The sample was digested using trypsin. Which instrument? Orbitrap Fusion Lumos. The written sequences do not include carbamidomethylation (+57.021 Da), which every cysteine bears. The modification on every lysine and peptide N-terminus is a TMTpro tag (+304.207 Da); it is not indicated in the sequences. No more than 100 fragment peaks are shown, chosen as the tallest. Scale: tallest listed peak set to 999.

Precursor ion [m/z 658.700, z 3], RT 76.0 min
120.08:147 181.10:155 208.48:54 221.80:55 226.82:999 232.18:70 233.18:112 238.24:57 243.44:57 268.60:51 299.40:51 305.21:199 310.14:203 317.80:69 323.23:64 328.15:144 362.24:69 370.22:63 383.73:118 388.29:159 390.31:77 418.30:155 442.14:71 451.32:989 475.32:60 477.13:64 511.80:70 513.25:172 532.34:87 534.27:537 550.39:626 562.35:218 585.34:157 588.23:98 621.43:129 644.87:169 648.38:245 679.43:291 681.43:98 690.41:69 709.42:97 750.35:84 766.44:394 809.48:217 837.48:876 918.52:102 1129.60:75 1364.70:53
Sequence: GLSFGAPTEMEVK
Match confidence: confident
Molecular formula: C76[13C]14H146N16[15N]4O26S; Explained intensity: 52%; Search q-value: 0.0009; Observed mass: 1973.078 Da; Stretches of unproven order: P7-M10
Assigned peaks: 451.32 y1, 550.39 y2, 679.43 y3, 362.24 b1, 475.32 b2, 562.35 b3, 709.42 b4, 766.44 b5, 837.48 b6, 681.43 a4, 809.48 a6, 310.14 int. PTE-H2O, 328.15 int. PTE, 588.23 int. PTEME, 120.08 imm(F), 305.21 intact tag